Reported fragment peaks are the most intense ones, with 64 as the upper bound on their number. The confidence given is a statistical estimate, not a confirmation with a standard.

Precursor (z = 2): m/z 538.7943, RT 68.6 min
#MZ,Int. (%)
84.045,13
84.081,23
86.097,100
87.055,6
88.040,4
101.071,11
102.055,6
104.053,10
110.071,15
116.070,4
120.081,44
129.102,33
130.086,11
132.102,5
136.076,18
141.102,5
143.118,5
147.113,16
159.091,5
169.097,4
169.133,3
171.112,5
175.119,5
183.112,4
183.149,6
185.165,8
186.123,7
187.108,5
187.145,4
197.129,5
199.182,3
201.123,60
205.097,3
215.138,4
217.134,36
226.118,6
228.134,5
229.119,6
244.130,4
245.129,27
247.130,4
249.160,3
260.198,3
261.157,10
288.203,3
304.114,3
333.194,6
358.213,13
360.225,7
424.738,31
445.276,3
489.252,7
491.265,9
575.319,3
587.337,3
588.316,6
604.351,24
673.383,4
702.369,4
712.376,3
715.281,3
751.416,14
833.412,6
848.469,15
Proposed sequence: DIPFLMVNK (0.99)
Molecular formula: C50H81N11O13S; Theoretical neutral mass: 1075.5736 Da; Matched intensity: 70%; Bonds covered: 7 of 8; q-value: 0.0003; Source protein: Uncharacterized conserved protein (SAMN05192540_0420, A0A1H4JJW4); Position in protein: 311-319; Measured neutral mass: 1075.574 Da
Assigned peaks:
m/z 84.081: immonium K-17
m/z 86.097: immonium L/I
m/z 87.055: immonium N
m/z 88.040: a1
m/z 104.053: immonium M
m/z 120.081: immonium F
m/z 129.102: y1-18
m/z 130.086: y1-17
m/z 147.113: y1
m/z 201.123: a2
m/z 217.134: internal PF-28
m/z 229.119: b2
m/z 244.130: y2-17
m/z 245.129: internal PF
m/z 261.157: y2
m/z 358.213: internal IPF
m/z 360.225: y3
m/z 424.738: y7^2
m/z 489.252: internal PFLM
m/z 491.265: y4
m/z 604.351: y5
m/z 702.369: internal PFLMVN
m/z 751.416: y6
m/z 848.469: y7

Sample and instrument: The sample is from Maribacter sp. MAR_2009_72. The proteins were cleaved with trypsin. Note that the data were acquired on Q Exactive HF with HCD fragmentation.